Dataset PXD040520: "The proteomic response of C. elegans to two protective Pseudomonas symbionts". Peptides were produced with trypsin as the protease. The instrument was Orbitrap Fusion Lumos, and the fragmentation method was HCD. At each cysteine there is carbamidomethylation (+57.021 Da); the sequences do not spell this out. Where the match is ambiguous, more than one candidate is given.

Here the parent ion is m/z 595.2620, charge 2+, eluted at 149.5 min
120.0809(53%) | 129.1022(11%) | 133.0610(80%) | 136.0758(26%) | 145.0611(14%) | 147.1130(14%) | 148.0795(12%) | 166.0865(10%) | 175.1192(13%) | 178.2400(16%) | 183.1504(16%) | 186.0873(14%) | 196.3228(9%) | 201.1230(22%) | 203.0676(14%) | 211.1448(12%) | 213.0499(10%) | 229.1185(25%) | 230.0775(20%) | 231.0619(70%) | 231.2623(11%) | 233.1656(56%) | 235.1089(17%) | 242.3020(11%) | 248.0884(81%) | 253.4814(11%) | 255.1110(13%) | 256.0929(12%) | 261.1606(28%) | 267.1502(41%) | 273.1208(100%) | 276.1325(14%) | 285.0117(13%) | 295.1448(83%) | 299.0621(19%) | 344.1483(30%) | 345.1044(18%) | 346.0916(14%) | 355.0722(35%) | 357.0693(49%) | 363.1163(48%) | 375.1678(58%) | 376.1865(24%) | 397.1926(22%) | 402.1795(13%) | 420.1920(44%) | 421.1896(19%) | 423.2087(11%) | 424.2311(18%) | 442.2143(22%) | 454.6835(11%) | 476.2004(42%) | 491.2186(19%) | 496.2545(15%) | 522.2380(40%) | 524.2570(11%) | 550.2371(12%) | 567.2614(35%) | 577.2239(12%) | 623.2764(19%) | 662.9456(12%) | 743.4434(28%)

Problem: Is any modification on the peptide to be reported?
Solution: No, none.

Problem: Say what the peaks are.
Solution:
133.06	y1 +N
248.09	y2 +D
363.12	y3 +D
476.20	y4 +L
623.28	y5 +F
145.06	b2 +SG
273.12	b3 +Q
420.19	b4 +F
567.26	b5 +F
230.08	y2-H2O
231.06	y2-NH3
345.10	y3-H2O
346.09	y3-NH3
255.11	b3-H2O
256.09	b3-NH3
402.18	b4-H2O
550.24	b5-NH3
186.09	internal-GQ
201.12	internal-LD-CO
229.12	internal-LD
233.17	internal-FL-CO
261.16	internal-FL
267.15	internal-FF-CO
295.14	internal-FF
344.15	internal-LDD
376.19	internal-FLD
442.21	internal-FFF
491.22	internal-FLDD
120.08	Imm-F

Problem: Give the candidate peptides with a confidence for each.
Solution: {"SGQFFFLDDN": "secure, 99%"}

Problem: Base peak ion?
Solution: m/z 273.1208 corresponds to b3, i.e. the first 3 residues (SGQ), charge 1+.